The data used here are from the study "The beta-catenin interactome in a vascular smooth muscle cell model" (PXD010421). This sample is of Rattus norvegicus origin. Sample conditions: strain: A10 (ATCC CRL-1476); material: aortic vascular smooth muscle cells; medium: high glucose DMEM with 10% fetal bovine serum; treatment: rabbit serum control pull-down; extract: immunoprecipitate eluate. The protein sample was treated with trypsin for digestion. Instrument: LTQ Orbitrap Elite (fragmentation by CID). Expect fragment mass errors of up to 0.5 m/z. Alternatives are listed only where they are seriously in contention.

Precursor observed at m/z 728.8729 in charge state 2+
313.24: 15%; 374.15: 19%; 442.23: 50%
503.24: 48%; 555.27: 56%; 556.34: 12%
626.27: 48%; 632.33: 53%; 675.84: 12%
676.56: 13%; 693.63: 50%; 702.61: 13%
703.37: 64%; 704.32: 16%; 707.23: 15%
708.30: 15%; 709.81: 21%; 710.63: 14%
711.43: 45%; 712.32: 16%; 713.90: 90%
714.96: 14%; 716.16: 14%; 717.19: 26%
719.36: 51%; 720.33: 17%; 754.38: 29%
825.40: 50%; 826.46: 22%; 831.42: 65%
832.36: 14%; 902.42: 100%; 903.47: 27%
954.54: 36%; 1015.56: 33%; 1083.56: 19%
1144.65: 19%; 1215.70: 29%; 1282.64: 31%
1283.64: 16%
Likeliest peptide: (+57.02)-IAAEIAQAEEQAR - 75%
Fragment assignments:
313.24,b3
374.15,y3
442.23,b4
503.24,y4
555.27,b5
556.34,b5 iso1
626.27,b6
632.33,y5
703.37,y6
704.32,y6 iso1
754.38,b7
825.40,b8
826.46,b8 iso1
831.42,y7
832.36,y7 iso1
902.42,y8
903.47,y8 iso1
954.54,b9
1015.56,y9
1083.56,b10
1144.65,y10
1215.70,y11
1282.64,b12
1283.64,b12 iso1